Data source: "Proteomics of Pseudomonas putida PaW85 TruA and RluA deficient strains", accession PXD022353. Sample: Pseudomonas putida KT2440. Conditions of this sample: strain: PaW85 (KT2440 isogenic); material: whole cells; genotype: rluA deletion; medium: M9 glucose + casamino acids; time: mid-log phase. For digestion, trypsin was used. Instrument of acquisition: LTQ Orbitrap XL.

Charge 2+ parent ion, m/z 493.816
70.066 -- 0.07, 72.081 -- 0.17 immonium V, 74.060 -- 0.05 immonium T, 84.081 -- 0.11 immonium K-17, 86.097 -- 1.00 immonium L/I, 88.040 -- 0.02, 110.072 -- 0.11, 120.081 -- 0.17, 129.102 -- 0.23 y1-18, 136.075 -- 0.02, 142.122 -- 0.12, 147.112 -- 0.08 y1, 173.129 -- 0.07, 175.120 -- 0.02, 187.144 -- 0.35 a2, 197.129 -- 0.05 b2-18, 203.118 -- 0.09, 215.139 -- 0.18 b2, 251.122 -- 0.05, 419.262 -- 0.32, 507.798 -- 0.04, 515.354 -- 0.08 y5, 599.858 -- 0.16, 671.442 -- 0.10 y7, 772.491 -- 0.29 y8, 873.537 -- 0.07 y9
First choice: LTTGVAALLK (confidence 99%)
Mods: none | Chemical formula: C45H83N11O13 | Calculated mass: 985.6172 Da | Intensity explained: 68% | Cleavages seen: 5 of 9 | Order not shown by the fragments: G4-V5, A6-L9